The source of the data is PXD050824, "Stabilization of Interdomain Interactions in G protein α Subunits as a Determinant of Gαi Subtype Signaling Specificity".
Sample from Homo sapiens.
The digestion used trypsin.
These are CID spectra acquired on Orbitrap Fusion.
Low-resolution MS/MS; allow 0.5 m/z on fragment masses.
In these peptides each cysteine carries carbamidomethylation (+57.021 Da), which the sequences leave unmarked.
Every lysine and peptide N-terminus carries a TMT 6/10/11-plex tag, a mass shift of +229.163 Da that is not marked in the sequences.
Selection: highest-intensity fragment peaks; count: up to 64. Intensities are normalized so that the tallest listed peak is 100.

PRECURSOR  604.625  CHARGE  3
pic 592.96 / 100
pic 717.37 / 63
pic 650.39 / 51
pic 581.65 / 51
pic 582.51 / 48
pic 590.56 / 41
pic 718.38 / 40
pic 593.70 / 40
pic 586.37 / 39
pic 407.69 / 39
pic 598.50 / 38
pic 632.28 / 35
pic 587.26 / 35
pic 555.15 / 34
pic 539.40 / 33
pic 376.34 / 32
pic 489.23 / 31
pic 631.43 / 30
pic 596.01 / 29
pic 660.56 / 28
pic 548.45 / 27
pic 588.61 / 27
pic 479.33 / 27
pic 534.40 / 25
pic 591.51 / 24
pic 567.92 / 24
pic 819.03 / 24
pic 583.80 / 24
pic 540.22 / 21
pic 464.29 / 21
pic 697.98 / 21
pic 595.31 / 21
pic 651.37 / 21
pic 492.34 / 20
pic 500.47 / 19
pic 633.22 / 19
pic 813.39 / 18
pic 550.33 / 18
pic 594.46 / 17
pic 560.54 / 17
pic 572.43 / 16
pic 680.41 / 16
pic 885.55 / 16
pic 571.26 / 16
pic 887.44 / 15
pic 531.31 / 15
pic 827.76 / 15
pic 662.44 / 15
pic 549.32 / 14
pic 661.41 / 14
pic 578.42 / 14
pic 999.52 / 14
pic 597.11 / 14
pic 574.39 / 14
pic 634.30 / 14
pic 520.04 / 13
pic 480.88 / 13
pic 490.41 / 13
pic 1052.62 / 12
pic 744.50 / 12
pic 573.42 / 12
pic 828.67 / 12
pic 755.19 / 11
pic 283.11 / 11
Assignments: 464.29 y8++, 489.23 b2, 490.41 b2 isotope, 492.34 y4, 500.47 b7++, 548.45 y10++, 574.39 a3, 581.65 b8++, 650.39 y6, 651.37 y6 isotope, 662.44 y12++, 717.37 b4, 755.19 b12++, 813.39 y7, 885.55 b6, 999.52 b7
Call: QMLDPANYGTGMER
Chance of being right: 0.99
Could also be: n/a
Modified residues: only the fixed ones | Molecular formula: C73[13C]4H123N20[15N]O25S2 | Calculated monoisotopic mass: 1810.8545 Da | Cleavages seen: 7 of 13 | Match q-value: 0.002 | From protein: Proliferation marker protein Ki-67 (MKI67, P46013) | Residues: 2048-2061 | Precursor neutral mass: 1810.853 Da | Residues whose order the peaks leave open: Q1-M2, L3-D4, P5-A6, G9-T10, G11-M12, E13-R14